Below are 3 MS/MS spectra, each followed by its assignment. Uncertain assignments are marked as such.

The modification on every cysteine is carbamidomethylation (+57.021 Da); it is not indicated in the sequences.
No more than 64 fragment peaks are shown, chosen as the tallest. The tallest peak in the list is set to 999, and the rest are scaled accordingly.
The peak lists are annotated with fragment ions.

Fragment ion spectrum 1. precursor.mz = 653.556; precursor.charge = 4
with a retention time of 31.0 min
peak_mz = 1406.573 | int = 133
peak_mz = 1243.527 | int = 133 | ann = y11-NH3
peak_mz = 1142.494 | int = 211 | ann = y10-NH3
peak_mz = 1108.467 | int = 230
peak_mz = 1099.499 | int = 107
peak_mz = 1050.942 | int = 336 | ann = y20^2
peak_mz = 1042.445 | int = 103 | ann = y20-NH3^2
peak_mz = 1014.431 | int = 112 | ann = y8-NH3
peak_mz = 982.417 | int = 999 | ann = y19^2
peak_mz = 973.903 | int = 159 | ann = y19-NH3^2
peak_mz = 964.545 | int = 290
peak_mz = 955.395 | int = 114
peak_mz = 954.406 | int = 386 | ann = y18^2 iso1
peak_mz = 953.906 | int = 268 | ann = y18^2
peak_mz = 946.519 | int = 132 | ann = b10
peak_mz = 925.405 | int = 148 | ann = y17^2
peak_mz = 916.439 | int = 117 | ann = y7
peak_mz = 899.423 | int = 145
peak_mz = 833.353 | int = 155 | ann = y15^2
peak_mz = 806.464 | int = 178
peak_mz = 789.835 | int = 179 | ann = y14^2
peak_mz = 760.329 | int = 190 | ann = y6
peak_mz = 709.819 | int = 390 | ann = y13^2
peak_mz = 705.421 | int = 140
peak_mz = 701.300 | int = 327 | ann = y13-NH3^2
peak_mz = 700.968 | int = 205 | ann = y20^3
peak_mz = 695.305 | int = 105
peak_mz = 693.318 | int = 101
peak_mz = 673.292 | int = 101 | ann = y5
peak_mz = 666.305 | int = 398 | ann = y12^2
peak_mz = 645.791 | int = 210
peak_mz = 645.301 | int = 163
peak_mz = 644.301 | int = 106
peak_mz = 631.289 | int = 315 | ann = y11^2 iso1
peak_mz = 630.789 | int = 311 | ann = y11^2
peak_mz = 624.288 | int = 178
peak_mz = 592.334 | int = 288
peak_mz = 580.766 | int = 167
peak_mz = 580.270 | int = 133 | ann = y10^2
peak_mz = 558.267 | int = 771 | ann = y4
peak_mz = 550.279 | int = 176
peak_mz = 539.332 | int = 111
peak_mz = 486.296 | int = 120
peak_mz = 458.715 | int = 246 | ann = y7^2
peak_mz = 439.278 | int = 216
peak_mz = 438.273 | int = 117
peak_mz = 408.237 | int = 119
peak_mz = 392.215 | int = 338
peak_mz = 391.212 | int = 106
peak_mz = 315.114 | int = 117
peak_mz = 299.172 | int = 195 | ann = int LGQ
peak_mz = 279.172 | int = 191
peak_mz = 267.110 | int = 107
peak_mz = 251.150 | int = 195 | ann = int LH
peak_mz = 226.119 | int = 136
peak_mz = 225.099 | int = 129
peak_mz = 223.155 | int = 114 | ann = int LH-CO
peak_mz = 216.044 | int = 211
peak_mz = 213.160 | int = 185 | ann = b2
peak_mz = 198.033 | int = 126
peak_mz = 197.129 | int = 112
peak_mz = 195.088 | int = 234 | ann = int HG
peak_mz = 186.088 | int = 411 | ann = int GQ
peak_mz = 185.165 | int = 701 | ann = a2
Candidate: VLGQLHGGPSSCSATGADRSDYYGR [99%]
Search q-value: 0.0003
From protein: Lysyl endopeptidase (Q7M135)
Protein positions: 205-229
Observed mass: 2610.195 Da

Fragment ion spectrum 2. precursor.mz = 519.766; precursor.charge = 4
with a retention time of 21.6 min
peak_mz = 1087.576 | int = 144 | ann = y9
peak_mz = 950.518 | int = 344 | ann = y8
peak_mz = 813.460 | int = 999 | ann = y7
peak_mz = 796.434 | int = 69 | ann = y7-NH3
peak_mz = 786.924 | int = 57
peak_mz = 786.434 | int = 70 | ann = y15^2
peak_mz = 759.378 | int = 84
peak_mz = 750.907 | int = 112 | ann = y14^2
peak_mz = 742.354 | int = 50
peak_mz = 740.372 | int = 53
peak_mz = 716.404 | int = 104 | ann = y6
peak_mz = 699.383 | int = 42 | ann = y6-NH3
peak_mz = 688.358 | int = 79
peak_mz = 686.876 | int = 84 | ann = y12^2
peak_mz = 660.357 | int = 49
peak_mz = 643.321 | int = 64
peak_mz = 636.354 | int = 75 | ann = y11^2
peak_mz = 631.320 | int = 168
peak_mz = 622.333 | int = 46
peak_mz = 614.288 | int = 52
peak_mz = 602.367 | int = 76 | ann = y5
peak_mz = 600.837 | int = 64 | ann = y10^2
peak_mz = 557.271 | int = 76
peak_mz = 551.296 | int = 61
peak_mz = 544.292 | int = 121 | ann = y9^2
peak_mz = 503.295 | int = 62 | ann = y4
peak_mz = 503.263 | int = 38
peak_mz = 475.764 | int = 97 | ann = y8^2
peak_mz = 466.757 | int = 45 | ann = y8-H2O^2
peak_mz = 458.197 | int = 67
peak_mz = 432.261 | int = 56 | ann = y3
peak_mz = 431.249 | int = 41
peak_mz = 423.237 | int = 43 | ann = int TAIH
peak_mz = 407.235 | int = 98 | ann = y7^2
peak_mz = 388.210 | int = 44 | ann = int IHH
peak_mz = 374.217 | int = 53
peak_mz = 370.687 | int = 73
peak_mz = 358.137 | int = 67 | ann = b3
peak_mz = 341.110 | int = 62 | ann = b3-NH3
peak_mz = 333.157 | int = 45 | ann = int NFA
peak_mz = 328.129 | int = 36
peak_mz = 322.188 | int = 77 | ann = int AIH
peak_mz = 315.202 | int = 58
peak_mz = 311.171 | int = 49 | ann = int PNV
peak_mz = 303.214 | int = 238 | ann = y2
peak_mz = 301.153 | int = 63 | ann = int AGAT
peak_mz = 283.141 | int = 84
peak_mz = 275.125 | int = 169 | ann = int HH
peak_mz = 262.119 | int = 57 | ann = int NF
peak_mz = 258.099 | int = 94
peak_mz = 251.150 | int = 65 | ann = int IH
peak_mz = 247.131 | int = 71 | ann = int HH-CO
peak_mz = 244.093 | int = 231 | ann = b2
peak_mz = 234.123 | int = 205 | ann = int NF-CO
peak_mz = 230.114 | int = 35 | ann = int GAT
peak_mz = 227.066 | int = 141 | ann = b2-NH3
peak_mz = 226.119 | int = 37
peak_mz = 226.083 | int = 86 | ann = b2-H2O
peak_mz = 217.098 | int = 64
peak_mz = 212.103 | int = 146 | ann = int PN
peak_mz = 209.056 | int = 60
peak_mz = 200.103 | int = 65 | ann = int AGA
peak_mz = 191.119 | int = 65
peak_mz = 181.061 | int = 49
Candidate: DQNFAGATAIHHPNVAEKR [99%]
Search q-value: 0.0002
From protein: Lysyl endopeptidase (Q7M135)
Protein positions: 138-156
Observed mass: 2075.035 Da

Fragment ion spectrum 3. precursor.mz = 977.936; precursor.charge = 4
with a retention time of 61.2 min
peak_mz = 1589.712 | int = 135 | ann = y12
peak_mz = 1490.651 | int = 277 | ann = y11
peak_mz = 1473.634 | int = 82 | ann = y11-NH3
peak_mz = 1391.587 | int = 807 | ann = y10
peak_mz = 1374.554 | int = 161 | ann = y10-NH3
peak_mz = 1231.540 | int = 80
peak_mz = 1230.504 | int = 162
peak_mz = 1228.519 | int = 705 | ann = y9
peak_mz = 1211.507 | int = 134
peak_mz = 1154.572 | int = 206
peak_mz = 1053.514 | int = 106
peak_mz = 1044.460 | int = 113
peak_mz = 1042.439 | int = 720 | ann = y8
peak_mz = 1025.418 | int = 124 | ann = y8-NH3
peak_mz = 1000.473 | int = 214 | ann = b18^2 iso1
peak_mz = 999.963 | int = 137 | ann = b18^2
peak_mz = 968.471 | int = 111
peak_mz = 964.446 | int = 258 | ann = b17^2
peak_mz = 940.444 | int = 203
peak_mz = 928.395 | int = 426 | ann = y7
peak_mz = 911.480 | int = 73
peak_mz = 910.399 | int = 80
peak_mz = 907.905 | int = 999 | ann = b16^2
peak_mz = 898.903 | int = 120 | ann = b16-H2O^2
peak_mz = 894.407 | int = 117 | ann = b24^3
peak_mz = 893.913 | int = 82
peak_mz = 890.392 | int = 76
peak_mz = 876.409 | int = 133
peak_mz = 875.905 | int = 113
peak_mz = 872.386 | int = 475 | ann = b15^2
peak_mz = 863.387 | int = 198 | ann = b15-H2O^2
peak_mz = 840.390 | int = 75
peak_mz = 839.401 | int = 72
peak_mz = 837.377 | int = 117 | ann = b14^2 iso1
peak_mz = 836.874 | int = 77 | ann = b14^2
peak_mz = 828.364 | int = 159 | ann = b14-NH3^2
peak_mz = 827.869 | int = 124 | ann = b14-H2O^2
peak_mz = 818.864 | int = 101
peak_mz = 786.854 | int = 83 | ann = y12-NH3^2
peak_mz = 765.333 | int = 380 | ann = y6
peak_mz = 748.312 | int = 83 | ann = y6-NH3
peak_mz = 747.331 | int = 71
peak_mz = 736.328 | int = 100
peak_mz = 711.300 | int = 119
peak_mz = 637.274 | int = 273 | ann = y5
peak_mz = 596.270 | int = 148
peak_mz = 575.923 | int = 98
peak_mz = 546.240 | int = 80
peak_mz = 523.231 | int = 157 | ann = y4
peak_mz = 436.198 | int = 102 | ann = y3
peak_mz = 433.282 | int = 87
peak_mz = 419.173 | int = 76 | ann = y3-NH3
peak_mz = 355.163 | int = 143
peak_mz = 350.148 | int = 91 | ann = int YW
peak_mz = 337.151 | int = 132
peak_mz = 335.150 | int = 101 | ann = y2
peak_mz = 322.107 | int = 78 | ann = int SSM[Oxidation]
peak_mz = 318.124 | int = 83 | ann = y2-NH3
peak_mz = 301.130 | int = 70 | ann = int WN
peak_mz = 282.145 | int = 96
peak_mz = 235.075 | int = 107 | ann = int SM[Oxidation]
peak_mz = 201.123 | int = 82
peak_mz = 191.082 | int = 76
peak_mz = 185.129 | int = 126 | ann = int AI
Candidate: KM[Oxidation]YFLTANHCGMTTAAIASSM[Oxidation]VVYWNYQNSTCR [50%]; KMYFLTANHCGM[Oxidation]TTAAIASSM[Oxidation]VVYWNYQNSTCR [40%]
Same sequence; the site is what is uncertain.
From protein: Lysyl endopeptidase (Q7M135)
Protein positions: 49-81
Observed mass: 3907.715 Da

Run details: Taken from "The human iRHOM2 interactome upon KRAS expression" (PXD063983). Sample source (organism): Homo sapiens. The digestion used trypsin. Measured on Q Exactive (HCD).